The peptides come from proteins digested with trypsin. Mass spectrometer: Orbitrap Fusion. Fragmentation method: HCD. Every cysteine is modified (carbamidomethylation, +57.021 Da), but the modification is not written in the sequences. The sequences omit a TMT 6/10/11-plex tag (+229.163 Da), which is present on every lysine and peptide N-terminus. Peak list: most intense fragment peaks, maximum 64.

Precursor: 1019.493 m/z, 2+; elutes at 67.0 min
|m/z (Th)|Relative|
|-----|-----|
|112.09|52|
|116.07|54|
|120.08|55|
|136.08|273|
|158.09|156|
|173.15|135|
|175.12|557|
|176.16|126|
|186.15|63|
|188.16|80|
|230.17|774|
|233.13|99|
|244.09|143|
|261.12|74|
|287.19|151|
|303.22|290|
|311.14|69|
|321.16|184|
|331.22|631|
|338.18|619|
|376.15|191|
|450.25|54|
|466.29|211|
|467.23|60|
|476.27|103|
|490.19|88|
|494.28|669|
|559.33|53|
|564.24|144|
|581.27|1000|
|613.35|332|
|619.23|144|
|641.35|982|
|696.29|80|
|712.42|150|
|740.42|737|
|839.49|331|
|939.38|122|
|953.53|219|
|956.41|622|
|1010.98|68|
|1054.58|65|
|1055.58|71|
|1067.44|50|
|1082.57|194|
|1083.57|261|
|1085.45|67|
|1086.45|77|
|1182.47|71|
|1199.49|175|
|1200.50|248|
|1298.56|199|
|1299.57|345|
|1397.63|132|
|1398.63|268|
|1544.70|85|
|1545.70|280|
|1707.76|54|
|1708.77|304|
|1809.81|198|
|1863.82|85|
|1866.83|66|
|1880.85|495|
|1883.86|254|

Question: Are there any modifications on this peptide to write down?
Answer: Modifications to report: none.

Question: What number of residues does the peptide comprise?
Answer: 14 residues.

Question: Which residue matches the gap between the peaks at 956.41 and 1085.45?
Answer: A gap of 129.04 fits glutamate (E), residue mass 129.04.

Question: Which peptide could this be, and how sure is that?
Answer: TYFVVNEPYDNEYR
How sure: near certain

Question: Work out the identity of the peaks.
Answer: y1 at 175.12 | y2 at 338.18 | y3 at 467.23 | y4 at 581.27 | y5 at 696.29 | y7 at 956.41 | y8 at 1085.45 | y9 at 1199.49 | y10 at 1298.56 | y11 at 1397.63 | y12 at 1544.70 | y13 at 1707.76 | b1 at 331.22 | b2 at 494.28 | b3 at 641.35 | b4 at 740.42 | b5 at 839.49 | b6 at 953.53 | b7 at 1082.57 | y1-NH3 at 158.09 | y2-NH3 at 321.16 | y4-NH3 at 564.24 | y7-NH3 at 939.38 | y8-H2O at 1067.44 | y9-NH3 at 1182.47 | b2-H2O at 476.27 | a1 at 303.22 | a2 at 466.29 | a3 at 613.35 | a4 at 712.42 | a7 at 1054.58 | prec-NH3++ at 1010.98 | PY-CO internal at 233.13 | NE internal at 244.09 | PY internal at 261.12 | YF internal at 311.14 | PYD internal at 376.15 | PYDN internal at 490.19 | PYDNE internal at 619.23 | imm(R-NH3) at 112.09 | imm(F) at 120.08 | imm(Y) at 136.08 | cleaved tag at 230.17 | a7 iso1 at 1055.58 | b7 iso1 at 1083.57 | y8 iso1 at 1086.45 | y9 iso1 at 1200.50

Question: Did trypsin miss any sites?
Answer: None present.

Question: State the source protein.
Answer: Terribly reduced optic lobes, isoform BD (trol, A0ACD4DAU3), residues 228 to 241.